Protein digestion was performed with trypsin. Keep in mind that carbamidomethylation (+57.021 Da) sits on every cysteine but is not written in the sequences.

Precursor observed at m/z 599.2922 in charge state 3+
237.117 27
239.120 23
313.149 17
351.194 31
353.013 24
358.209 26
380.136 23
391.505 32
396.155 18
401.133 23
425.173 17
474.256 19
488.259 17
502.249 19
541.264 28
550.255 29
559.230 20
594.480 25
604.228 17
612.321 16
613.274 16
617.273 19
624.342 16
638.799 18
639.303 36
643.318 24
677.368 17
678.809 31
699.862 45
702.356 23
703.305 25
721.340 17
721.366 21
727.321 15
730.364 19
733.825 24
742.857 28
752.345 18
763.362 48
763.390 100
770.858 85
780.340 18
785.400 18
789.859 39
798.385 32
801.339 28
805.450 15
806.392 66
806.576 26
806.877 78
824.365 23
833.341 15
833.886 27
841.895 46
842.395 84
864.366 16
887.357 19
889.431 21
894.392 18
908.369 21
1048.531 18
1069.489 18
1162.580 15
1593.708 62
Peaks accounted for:
351.194  y3
488.259  y4
638.799  y11(2+)
763.390  y6
770.858  y13(2+)
806.392  y14(2+)
841.895  y15(2+)
842.395  y15(2+) M+1
1593.708  y14-H2O
Likeliest peptide: IAATYDNGNIFQHFGK
Est. probability: 90%
Chemical formula: C82H118N22O24
Theoretical neutral mass: 1794.8689 Da
Backbone bonds with an ion: 7 of 15
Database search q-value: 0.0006
Precursor neutral mass: 1794.855 Da
Order taken from the database: T4-Y5, D6-I10, F11-Q12, F14-K16